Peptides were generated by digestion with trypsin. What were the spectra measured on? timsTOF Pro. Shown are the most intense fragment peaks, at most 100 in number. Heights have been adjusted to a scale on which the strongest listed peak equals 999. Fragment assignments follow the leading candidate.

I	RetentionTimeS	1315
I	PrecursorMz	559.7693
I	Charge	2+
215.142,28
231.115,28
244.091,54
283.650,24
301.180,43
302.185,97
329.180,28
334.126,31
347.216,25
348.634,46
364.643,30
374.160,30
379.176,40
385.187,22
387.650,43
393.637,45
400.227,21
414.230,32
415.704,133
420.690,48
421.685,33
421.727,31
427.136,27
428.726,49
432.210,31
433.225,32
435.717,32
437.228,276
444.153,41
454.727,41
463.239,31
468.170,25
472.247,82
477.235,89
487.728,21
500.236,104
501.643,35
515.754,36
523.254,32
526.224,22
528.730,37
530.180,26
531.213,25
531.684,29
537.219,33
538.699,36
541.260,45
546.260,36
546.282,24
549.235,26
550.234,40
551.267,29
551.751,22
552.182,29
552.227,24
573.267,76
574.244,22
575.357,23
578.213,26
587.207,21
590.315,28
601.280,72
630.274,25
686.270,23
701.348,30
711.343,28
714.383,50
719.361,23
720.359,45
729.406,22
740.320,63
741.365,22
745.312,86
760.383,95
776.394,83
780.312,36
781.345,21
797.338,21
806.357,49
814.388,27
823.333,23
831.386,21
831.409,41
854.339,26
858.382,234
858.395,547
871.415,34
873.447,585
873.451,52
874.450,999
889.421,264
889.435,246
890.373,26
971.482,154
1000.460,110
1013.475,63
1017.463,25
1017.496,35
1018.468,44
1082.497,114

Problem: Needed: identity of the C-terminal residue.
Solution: That is glutamate (E).

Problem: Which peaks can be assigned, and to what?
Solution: 760.383 is y_6 | 889.421 is y_7 +E | 1017.496 is y_8 +Q | 630.274 is b_5 | 745.312 is b_6 +D | 858.395 is b_7 +L | 971.482 is b_8 +I | 871.415 is y_7-H2O | 1000.460 is y_8-NH3 | 500.236 is y_8-H2O++ | 364.643 is b_6-NH3++ | 420.690 is b_7-H2O++ | 477.235 is b_8-H2O++ | 551.267 is p-NH3++

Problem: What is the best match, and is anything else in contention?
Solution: {"TQEDRDLIE": 0.99}